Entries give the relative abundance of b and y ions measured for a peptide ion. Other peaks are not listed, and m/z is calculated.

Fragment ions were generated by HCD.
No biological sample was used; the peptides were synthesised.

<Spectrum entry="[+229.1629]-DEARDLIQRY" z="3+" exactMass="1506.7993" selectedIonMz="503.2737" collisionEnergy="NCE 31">
<mass_to_charge>182.081 338.182 345.197 351.193 408.706 465.248 466.241 474.240 517.791 521.790 545.277 579.325 582.312 585.819 692.409 807.436</mass_to_charge>
<relInt>110 40 290 140 330 170 250 709 999 370 130 230 370 340 260 230</relInt>
<ann>"y1" "y2" "b1" "b4++" "b5++" "b6++" "y3" "b2" "y8++" "b7++" "b3" "y4" "y9++" "b8++" "y5" "y6"</ann>
</Spectrum>

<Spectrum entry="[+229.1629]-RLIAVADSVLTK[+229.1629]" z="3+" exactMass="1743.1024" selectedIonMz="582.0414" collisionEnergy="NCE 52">
<mass_to_charge>193.639 250.181 306.723 342.242 376.276 386.271 391.776 427.295 477.323 484.808 499.355 528.324 590.407 612.439 683.477 689.476 776.508 782.545 853.582 891.535 968.609 1055.641</mass_to_charge>
<relInt>350 180 250 440 779 370 290 190 999 849 150 40 390 190 300 40 30 110 70 20 380 40</relInt>
<ann>"b1++" "b2++" "b3++" "b4++" "y1" "b1" "b5++" "b6++" "y2" "b7++" "b2" "b8++" "y3" "b3" "b4" "y4" "y5" "b5" "b6" "y6" "b7" "b8"</ann>
</Spectrum>

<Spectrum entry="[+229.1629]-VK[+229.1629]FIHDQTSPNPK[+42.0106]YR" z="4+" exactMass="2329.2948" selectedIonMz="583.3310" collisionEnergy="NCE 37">
<mass_to_charge>175.119 303.174 329.239 338.182 343.752 361.908 400.250 408.722 417.286 442.936 473.828 476.619 505.629 508.288 542.358 599.871 605.341 663.900 686.497 714.424 719.383 757.940 816.436 833.565 903.468 946.649 1004.516 1132.575</mass_to_charge>
<relInt>160 240 30 110 50 170 539 160 310 370 859 60 70 70 450 999 999 230 30 70 220 70 729 40 180 40 110 20</relInt>
<ann>"y1" "y4++" "b1" "y2" "b2++" "b5+++" "b6+++" "y6++" "b3++" "b7+++" "b4++" "b8+++" "b9+++" "y3" "b5++" "b6++" "y4" "b7++" "b2" "b8++" "y5" "b9++" "y6" "b3" "y7" "b4" "y8" "y9"</ann>
</Spectrum>

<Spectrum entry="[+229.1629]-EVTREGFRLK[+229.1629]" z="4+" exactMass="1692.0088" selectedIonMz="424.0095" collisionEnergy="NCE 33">
<mass_to_charge>245.184 323.234 358.219 359.213 376.276 396.768 402.226 422.740 425.279 445.608 451.251 458.281 489.360 489.800 524.785 559.329</mass_to_charge>
<relInt>42 42 253 661 999 70 577 127 676 535 310 605 478 844 422 718</relInt>
<ann>"y2++" "y3++" "b4++" "b1" "y1" "y4++" "b8+++" "b5++" "y5++" "y9+++" "b6++" "b2" "y2" "y6++" "b7++" "b3"</ann>
</Spectrum>

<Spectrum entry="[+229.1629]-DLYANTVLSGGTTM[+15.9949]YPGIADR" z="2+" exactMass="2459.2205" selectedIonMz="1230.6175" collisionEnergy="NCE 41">
<mass_to_charge>175.119 290.146 345.197 361.183 458.281 474.267 531.289 621.345 628.341 692.382 791.405 806.425 907.472 1006.541 1119.625 1206.657 1320.700</mass_to_charge>
<relInt>440 40 999 50 569 30 50 500 220 260 80 270 190 100 50 10 10</relInt>
<ann>"y1" "y2" "b1" "y3" "b2" "y4" "y5" "b3" "y6" "b4" "y7" "b5" "b6" "b7" "b8" "b9" "b11"</ann>
</Spectrum>

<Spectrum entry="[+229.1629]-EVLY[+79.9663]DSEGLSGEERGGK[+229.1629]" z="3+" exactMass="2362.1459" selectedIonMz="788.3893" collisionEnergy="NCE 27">
<mass_to_charge>323.714 359.213 376.276 388.235 433.297 452.756 458.281 481.267 490.319 524.783 571.365 581.325 609.836 674.357 717.873 775.386 814.395 896.901 929.422 937.425 953.443 1002.977 1145.496</mass_to_charge>
<relInt>180 220 50 310 30 30 170 110 130 120 60 20 420 90 999 60 30 80 350 50 150 170 60</relInt>
<ann>"y4++" "b1" "y1" "y5++" "y2" "y6++" "b2" "y7++" "y3" "y8++" "b3" "y9++" "y10++" "y11++" "y12++" "y13++" "b4" "y14++" "b5" "b14++" "y15++" "y16++" "b7"</ann>
</Spectrum>